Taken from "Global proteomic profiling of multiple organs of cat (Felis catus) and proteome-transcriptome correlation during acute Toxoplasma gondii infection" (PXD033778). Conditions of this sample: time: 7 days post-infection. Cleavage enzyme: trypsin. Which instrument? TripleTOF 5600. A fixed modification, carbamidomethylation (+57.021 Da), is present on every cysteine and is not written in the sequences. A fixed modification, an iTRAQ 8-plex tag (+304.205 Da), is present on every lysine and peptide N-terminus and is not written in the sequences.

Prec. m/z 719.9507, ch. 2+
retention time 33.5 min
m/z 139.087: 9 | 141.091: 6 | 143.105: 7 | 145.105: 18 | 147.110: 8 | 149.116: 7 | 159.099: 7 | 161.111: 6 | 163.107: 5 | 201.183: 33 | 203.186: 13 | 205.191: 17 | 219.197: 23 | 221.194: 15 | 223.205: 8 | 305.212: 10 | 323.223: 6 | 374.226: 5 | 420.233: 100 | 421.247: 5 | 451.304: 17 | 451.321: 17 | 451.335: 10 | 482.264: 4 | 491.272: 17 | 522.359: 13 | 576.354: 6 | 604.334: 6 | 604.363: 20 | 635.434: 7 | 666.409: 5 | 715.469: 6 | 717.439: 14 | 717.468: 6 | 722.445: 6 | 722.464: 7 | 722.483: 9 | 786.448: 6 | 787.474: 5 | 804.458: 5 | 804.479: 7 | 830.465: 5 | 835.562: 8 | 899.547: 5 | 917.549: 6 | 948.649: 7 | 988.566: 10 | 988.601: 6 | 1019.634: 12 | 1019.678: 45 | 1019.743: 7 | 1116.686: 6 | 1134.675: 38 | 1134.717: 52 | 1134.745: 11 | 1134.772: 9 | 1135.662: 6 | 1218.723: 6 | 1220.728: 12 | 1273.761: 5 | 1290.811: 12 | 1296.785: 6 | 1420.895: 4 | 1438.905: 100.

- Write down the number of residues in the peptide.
  Residues: 8.

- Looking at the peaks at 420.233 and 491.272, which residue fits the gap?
  For a gap of 71.039, the match is alanine (A), with residue mass 71.037.

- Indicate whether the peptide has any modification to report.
  None.

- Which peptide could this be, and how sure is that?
  DAISLAIK
P(correct): 85%
Close rivals: DAISLIAK (prob. 5%)

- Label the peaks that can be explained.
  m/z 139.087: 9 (unassigned) | 141.091: 6 (unassigned) | 143.105: 7 (unassigned) | 145.105: 18 (unassigned) | 147.110: 8 (unassigned) | 149.116: 7 (unassigned) | 159.099: 7 (unassigned) | 161.111: 6 (unassigned) | 163.107: 5 (unassigned) | 201.183: 33 (unassigned) | 203.186: 13 (unassigned) | 205.191: 17 (unassigned) | 219.197: 23 (unassigned) | 221.194: 15 (unassigned) | 223.205: 8 (unassigned) | 305.212: 10 (cleaved tag) | 323.223: 6 (unassigned) | 374.226: 5 (unassigned) | 420.233: 100 (b(1)) | 421.247: 5 (unassigned) | 451.304: 17 (unassigned) | 451.321: 17 (y(1)) | 451.335: 10 (unassigned) | 482.264: 4 (unassigned) | 491.272: 17 (b(2)) | 522.359: 13 (unassigned) | 576.354: 6 (unassigned) | 604.334: 6 (unassigned) | 604.363: 20 (b(3)) | 635.434: 7 (y(3)) | 666.409: 5 (unassigned) | 715.469: 6 (unassigned) | 717.439: 14 (unassigned) | 717.468: 6 (unassigned) | 722.445: 6 (unassigned) | 722.464: 7 (unassigned) | 722.483: 9 (unassigned) | 786.448: 6 (unassigned) | 787.474: 5 (unassigned) | 804.458: 5 (unassigned) | 804.479: 7 (b(5)) | 830.465: 5 (unassigned) | 835.562: 8 (y(5)) | 899.547: 5 (unassigned) | 917.549: 6 (unassigned) | 948.649: 7 (y(6)) | 988.566: 10 (unassigned) | 988.601: 6 (b(7)) | 1019.634: 12 (unassigned) | 1019.678: 45 (y(7)) | 1019.743: 7 (unassigned) | 1116.686: 6 (unassigned) | 1134.675: 38 (unassigned) | 1134.717: 52 (unassigned) | 1134.745: 11 (unassigned) | 1134.772: 9 (unassigned) | 1135.662: 6 (unassigned) | 1218.723: 6 (unassigned) | 1220.728: 12 (unassigned) | 1273.761: 5 (unassigned) | 1290.811: 12 (unassigned) | 1296.785: 6 (unassigned) | 1420.895: 4 (unassigned) | 1438.905: 100 (precursor).